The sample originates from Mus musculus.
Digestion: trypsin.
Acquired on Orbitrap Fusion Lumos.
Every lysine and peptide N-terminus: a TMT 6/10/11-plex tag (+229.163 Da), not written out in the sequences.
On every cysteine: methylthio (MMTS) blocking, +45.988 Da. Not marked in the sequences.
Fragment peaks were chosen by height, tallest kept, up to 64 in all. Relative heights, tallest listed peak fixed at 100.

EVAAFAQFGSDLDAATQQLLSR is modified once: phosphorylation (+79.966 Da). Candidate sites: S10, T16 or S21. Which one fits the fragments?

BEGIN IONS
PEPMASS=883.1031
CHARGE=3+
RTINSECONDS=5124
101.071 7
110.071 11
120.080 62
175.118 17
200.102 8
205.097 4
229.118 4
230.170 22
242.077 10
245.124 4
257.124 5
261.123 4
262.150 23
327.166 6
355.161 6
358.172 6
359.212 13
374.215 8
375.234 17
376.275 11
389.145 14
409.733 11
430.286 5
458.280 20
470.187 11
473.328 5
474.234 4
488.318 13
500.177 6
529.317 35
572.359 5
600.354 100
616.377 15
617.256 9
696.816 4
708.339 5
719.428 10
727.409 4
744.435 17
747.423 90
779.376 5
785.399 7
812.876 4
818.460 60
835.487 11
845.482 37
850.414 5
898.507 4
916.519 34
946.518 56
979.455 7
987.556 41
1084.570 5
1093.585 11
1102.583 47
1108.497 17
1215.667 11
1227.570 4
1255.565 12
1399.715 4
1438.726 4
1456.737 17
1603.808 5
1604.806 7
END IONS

It is on S10, making the peptide EVAAFAQFGS[Phospho]DLDAATQQLLSR. The ions y7 at 845.482, y9 at 987.556 and y10 at 1102.583 fit S10 and not T16. Localization to S10 is in line with y7 at 845.482, y9 at 987.556 and y10 at 1102.583; localization to S21 is not.

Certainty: very high, 99%
Annotation: immonium Q (101.07); immonium F (120.08); y1 (175.12); internal-AQ (200.10); internal-FG (205.10); internal-DL (229.12); tag ion (230.17); y2-NH3 (245.12); internal-QQ (257.12); y2 (262.15); internal-TQQ (358.17); b1 (359.21); y3 (375.23); a2 (430.29); b2 (458.28); y4 (488.32); b3 (529.32); a4 (572.36); b4 (600.35); y5 (616.38); a5 (719.43); y6-NH3 (727.41); y6 (744.44); b5 (747.42); b6 (818.46); y7 (845.48); y8-H2O (898.51); y8 (916.52); b7 (946.52); y9 (987.56); y10-H2O (1084.57); b8 (1093.59); y10 (1102.58); y11 (1215.67); y13-H3PO4 (1399.72); y14-H3PO4 (1456.74); y15-H3PO4 (1603.81); y15-H3PO4 13C (1604.81)